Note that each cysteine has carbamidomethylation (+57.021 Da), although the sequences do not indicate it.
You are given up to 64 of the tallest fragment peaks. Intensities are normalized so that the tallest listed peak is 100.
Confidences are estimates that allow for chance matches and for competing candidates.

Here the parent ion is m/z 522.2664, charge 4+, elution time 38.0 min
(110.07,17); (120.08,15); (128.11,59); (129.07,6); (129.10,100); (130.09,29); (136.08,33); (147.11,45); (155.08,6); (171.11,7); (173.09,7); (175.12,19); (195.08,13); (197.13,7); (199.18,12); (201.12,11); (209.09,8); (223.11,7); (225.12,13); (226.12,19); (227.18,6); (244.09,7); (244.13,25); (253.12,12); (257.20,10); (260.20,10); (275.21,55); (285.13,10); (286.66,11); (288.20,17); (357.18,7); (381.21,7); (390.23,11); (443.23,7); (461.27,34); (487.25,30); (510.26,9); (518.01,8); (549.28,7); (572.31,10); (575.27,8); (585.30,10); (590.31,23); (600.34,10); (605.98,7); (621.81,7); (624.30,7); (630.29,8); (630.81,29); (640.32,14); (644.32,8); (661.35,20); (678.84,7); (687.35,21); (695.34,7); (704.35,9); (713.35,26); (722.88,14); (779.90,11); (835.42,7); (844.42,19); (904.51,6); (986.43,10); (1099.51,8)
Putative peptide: (ac)-LDKENALDRAEQAEADKK
Confidence: possible
Other possibilities: (ac)-LDKENAIDRAEQAEADKK (possible)
Mass alone cannot separate the I and L versions.
Ions assigned for the first candidate: 128.11 [a(1)]; 129.10 [y(1)-H2O]; 130.09 [y(1)-NH3]; 147.11 [y(1)]; 244.09 [EN internal]; 244.13 [DK internal]; 253.12 [b(2)-H2O]; 257.20 [y(2)-H2O]; 275.21 [y(2)]; 286.66 [y(5)-H2O++]; 357.18 [b(6)++]; 381.21 [b(3)-H2O]; 390.23 [y(3)]; 443.23 [KENA internal]; 461.27 [y(4)]; 510.26 [b(4)-H2O]; 518.01 [p-NH3++++]; 549.28 [b(9)++]; 572.31 [y(5)-H2O]; 590.31 [y(5)]; 605.98 [y(16)+++]; 621.81 [y(11)-H2O++]; 624.30 [b(5)-H2O]; 630.81 [y(11)++]; 640.32 [b(11)-H2O++]; 644.32 [y(17)+++]; 661.35 [y(6)]; 678.84 [y(12)-NH3++]; 687.35 [y(12)++]; 695.34 [b(6)-H2O]; 704.35 [b(12)-H2O++]; 713.35 [b(6)]; 722.88 [y(13)++]; 779.90 [y(14)++]; 835.42 [y(15)-H2O++]; 844.42 [y(15)++]

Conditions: The material is from Homo sapiens. Conditions of this sample: clinical group: histologically normal; time: adult; material: rectum; extract: SDS-PAGE gel protein fractionation; method: gel fractionation, LTQ Orbitrap Elite; fraction: 18. Digestion: trypsin. Fragment ions were generated by HCD.